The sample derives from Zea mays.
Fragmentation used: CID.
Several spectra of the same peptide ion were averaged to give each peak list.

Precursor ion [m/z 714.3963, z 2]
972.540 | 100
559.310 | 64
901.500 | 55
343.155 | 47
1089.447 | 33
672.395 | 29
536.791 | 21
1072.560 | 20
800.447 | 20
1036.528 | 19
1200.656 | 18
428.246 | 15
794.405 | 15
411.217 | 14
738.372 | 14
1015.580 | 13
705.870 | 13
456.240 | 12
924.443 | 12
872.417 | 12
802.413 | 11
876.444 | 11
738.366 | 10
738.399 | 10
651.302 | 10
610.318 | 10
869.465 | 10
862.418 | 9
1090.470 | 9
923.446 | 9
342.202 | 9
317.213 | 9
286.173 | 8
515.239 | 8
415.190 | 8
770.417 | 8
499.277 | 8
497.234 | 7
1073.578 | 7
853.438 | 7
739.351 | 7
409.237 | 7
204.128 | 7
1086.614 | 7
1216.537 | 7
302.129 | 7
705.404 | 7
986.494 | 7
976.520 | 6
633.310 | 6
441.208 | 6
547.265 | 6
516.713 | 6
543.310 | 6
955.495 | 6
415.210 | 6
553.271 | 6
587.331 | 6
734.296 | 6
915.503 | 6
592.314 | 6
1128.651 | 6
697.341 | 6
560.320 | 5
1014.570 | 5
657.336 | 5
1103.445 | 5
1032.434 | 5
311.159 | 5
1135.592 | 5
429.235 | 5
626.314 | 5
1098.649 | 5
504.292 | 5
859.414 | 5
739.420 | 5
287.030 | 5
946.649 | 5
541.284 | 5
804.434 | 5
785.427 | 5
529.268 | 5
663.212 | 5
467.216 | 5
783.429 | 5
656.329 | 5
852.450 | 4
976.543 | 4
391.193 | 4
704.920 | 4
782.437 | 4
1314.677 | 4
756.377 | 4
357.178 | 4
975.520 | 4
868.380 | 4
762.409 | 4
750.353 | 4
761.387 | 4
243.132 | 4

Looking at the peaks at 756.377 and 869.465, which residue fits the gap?
Gap 113.088: leucine or isoleucine (L/I), residue mass 113.084.

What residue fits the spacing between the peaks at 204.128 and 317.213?
It works out to 113.085, which fits leucine or isoleucine (L/I) (residue mass 113.084).

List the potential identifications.
1. LNDIATQIGNAIGK (99%)

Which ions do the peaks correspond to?
ion	m/z
y2	204.128
y3	317.213
y6	559.310
y7	672.395
y8	800.447
y9	901.500
y10	972.540
y11^2	543.310
y12	1200.656
y13	1314.677
b3	343.155
b4	456.240
b7	756.377
b8	869.465
y8-NH3	783.429
y10-NH3	955.495
y12-NH3^2	592.314
b6-H2O	610.318
b7-H2O	738.372
b7-NH3	739.351
a4	428.246
prec-NH3^2	705.870
int IAT	286.173
y6+i	560.320

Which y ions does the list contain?
y2, y3, y6, y7, y8, y9, y10, y11, y12 and y13.

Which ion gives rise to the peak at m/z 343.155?
m/z 343.155 is labelled b3, which refers to the first 3 residues (LND), charge 1+.

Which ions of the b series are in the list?
b3, b4, b7 and b8.

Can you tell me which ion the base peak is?
You are looking at y10 at m/z 972.540, which corresponds to the last 10 residues (ATQIGNAIGK), charge 1+.